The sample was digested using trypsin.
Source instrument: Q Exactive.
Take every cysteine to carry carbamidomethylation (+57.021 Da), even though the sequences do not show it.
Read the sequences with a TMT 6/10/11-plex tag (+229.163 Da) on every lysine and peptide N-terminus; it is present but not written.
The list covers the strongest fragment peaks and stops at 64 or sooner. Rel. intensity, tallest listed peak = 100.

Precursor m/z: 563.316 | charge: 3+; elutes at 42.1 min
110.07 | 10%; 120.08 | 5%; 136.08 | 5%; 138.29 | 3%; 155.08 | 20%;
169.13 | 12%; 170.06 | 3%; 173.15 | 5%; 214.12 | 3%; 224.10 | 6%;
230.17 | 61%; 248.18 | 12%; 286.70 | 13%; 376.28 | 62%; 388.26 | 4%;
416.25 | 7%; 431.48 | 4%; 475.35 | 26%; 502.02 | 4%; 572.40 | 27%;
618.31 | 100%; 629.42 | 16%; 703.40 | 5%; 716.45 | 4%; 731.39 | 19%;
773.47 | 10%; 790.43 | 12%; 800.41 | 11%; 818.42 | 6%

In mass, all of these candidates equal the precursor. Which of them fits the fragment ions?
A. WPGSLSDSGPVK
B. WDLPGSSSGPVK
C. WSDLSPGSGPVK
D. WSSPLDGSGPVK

C
For the b and y ions, the match counts are 7 for A, 7 for B, 11 for C and 8 for D.

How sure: 0.99
Peak annotations: 155.08 -> int. PG | 230.17 -> intact tag | 286.70 -> y3++ | 376.28 -> y1+ | 388.26 -> a1+ | 416.25 -> b1+ | 475.35 -> y2+ | 572.40 -> y3+ | 618.31 -> b3+ | 629.42 -> y4+ | 703.40 -> a4+ | 716.45 -> y5+ | 731.39 -> b4+ | 773.47 -> y6+ | 790.43 -> a5+ | 800.41 -> b5-H2O+ | 818.42 -> b5+